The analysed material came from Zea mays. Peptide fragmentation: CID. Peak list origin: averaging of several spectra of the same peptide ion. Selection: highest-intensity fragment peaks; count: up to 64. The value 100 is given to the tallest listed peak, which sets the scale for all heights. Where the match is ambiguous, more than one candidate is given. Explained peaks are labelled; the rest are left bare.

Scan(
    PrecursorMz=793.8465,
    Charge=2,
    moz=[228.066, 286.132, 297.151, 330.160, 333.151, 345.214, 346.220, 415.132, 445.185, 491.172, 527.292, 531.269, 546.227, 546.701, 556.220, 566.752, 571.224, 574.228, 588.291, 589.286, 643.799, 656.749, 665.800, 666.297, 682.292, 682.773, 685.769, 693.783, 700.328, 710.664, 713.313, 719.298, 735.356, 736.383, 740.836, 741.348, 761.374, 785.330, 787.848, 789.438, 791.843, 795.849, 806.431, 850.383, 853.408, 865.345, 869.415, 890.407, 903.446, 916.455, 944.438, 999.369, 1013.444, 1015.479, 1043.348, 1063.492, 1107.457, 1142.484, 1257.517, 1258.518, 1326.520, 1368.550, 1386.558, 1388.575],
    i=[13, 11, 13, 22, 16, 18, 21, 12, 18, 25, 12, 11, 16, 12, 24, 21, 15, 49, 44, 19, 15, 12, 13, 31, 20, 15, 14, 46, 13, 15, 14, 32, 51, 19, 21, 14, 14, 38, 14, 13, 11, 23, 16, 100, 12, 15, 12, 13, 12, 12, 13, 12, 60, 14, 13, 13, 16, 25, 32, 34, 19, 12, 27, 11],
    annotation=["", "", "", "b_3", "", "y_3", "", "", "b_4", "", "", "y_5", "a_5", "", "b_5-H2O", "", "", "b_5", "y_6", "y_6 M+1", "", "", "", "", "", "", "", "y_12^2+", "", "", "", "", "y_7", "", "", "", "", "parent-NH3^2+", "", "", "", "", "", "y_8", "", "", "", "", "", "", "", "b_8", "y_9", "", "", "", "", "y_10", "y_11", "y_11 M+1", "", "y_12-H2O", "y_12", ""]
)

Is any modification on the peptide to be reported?
No modifications to list.

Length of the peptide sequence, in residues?
14 residues in total.

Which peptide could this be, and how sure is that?
SIEDEYDFGDAPTK
Est. probability: 0.99
Other candidates: n/a

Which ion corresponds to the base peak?
Ion y_8 is the peak at m/z 850.383: the last 8 residues (DFGDAPTK), charge 1+.

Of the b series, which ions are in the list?
b3, b4, b5 and b8.